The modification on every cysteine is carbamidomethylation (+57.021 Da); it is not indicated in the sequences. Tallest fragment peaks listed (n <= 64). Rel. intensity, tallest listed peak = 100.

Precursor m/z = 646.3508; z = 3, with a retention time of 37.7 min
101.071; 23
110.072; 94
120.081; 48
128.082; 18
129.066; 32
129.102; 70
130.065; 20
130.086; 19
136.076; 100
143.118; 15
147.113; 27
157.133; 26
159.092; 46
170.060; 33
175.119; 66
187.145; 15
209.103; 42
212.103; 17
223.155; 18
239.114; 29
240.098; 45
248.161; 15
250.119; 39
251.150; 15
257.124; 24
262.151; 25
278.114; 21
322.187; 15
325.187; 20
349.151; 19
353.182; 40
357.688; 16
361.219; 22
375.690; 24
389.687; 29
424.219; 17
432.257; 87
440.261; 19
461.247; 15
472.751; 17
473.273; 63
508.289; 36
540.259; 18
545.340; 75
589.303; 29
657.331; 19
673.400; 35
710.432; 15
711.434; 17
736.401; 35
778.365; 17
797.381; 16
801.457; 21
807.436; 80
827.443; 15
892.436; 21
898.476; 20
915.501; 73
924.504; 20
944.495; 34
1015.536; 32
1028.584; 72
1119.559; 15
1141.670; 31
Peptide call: QQIAM(+15.99)AHLINQQIAVSR
Reliability: 80%
Lower-ranked matches: QQLAM(+15.99)AHLINQQLAVSR 20%
Precursor neutral mass: 1936.031 Da
Fragment matches for the leading candidate:
101.071; 23 <a1>
110.072; 94 <H immonium>
120.081; 48 <n/a>
128.082; 18 <n/a>
129.066; 32 <n/a>
129.102; 70 <n/a>
130.065; 20 <n/a>
130.086; 19 <n/a>
136.076; 100 <n/a>
143.118; 15 <n/a>
147.113; 27 <n/a>
157.133; 26 <n/a>
159.092; 46 <n/a>
170.060; 33 <n/a>
175.119; 66 <y1>
187.145; 15 <n/a>
209.103; 42 <int AH>
212.103; 17 <n/a>
223.155; 18 <int HL-CO>
239.114; 29 <b2-H2O>
240.098; 45 <b2-NH3>
248.161; 15 <n/a>
250.119; 39 <n/a>
251.150; 15 <int HL>
257.124; 24 <b2>
262.151; 25 <y2>
278.114; 21 <n/a>
322.187; 15 <int AHL>
325.187; 20 <n/a>
349.151; 19 <n/a>
353.182; 40 <b3-NH3>
357.688; 16 <n/a>
361.219; 22 <y3>
375.690; 24 <n/a>
389.687; 29 <b7-H2O++>
424.219; 17 <b4-NH3>
432.257; 87 <y4>
440.261; 19 <n/a>
461.247; 15 <n/a>
472.751; 17 <n/a>
473.273; 63 <n/a>
508.289; 36 <n/a>
540.259; 18 <n/a>
545.340; 75 <y5>
589.303; 29 <n/a>
657.331; 19 <n/a>
673.400; 35 <y6>
710.432; 15 <n/a>
711.434; 17 <n/a>
736.401; 35 <n/a>
778.365; 17 <b7-H2O>
797.381; 16 <n/a>
801.457; 21 <y7>
807.436; 80 <n/a>
827.443; 15 <n/a>
892.436; 21 <b8-NH3>
898.476; 20 <y8-NH3>
915.501; 73 <y8>
924.504; 20 <n/a>
944.495; 34 <n/a>
1015.536; 32 <n/a>
1028.584; 72 <y9>
1119.559; 15 <b10-NH3>
1141.670; 31 <y10>

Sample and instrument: Conditions of this sample: material: SDS-PAGE gel band of immunoprecipitate; treatment: immunoprecipitation with monoclonal antibody; extract: antibody pull-down, in-gel digest. Proteins were cut into peptides with trypsin. Fragmentation used: HCD.